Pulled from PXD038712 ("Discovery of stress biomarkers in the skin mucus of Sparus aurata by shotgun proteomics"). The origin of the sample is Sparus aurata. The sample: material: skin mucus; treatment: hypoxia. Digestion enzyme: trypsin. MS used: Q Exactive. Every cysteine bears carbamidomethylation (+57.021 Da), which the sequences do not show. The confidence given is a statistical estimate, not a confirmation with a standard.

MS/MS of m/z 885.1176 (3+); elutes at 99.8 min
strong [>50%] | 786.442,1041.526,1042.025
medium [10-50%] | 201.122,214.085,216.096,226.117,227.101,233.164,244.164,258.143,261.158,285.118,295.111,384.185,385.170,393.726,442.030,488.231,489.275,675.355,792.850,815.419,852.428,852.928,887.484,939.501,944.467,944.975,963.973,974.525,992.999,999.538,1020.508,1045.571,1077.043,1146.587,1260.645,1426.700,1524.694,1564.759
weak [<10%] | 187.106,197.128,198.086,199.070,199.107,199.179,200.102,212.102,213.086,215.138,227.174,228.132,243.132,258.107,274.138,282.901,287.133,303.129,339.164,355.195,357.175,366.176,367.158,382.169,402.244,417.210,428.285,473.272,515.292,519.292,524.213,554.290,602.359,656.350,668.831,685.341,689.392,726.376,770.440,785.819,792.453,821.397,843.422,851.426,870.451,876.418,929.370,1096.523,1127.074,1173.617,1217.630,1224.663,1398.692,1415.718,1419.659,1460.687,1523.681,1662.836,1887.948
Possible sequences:
#1 QSSVVAPPPQVHPNLQSPDSWINR (prob. 0.90)
PTMs: none
Chemical formula: C117H181N35O36
Theoretical neutral mass: 2652.3408 Da
Mass error: -3.7 ppm
Explained intensity: 33%
Bond coverage: 10 of 23
Taxon: Sparus aurata
Measured neutral mass: 2652.331 Da
Residues whose order the peaks leave open: Q1-S2, P9-Q10, V11-H12, P13-D19, S20-W21, I22-R24
Assigned peaks:
402.244 y3
675.355 y5
1426.700 y12
1662.836 y14
1887.948 y16
944.467 y16^2+
992.999 y17^2+
1041.526 y18^2+
1077.043 y19^2+
216.096 b2
303.129 b3
198.086 b2-H2O
199.070 b2-NH3
285.118 b3-H2O
384.185 b4-H2O
385.170 b4-NH3
554.290 b6-H2O
274.138 internal SSV
519.292 internal PPPQV
656.350 internal PPPQVH
944.975 y16^2+ isotope
1042.025 y18^2+ isotope